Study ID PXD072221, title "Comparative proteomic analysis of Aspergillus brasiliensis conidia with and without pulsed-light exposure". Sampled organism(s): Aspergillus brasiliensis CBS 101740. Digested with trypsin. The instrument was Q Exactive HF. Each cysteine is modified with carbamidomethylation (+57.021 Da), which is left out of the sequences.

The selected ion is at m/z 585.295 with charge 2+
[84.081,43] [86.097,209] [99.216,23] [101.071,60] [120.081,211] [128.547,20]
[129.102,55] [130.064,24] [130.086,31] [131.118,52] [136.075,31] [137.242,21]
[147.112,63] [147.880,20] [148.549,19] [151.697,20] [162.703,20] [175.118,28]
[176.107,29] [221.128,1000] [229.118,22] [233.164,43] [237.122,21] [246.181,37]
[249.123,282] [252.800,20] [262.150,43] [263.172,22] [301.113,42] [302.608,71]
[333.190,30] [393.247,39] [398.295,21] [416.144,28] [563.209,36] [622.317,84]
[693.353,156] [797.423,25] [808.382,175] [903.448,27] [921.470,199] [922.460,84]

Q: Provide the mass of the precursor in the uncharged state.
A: Take the m/z, subtract 1.00728, multiply what remains by 2, and you get 1168.575 Da.

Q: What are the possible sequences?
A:
1. TFLDAGGDFVK [99%]

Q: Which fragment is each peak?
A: imm. K-NH3 (84.081) | imm. L/I (86.097) | imm. F (120.081) | y1-H2O (129.102) | y1-NH3 (130.086) | y1 (147.112) | a2 (221.128) | internal LD (229.118) | y2 (246.181) | b2 (249.123) | internal DAGG (301.113) | y3 (393.247) | y6 (622.317) | y7 (693.353) | y8 (808.382) | y9-H2O (903.448) | y9 (921.470)

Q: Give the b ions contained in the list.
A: b2.